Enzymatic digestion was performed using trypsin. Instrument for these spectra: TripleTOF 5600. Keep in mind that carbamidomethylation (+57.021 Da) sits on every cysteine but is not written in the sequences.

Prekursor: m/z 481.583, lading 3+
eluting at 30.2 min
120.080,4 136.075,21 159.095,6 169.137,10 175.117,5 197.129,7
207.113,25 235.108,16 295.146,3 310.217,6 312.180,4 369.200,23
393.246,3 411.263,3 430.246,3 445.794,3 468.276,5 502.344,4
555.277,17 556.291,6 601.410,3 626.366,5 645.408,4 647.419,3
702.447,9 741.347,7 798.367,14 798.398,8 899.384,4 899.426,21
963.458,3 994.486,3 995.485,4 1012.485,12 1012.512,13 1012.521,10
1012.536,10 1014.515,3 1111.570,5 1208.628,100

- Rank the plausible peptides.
  YAPVLTGWWGHR, probability 0.99

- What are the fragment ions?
  136.075 Imm-Y | 175.117 y1 | 197.129 internal-PV | 207.113 a2 | 235.108 b2 | 295.146 y2-NH3 | 312.180 y2 | 369.200 y3 | 468.276 internal-PVLTG | 555.277 y4 | 556.291 y9++ | 741.347 y5 | 798.367 y6 | 899.426 y7 | 994.486 y8-H2O | 995.485 y8-NH3 | 1012.512 y8 | 1111.570 y9 | 1208.628 y10

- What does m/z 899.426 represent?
  The ion observed at m/z 899.426 is y7. It represents the last 7 residues (TGWWGHR), charge 1+.

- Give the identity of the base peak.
  Peak m/z 1208.628 -> y10: the last 10 residues (PVLTGWWGHR), charge 1+.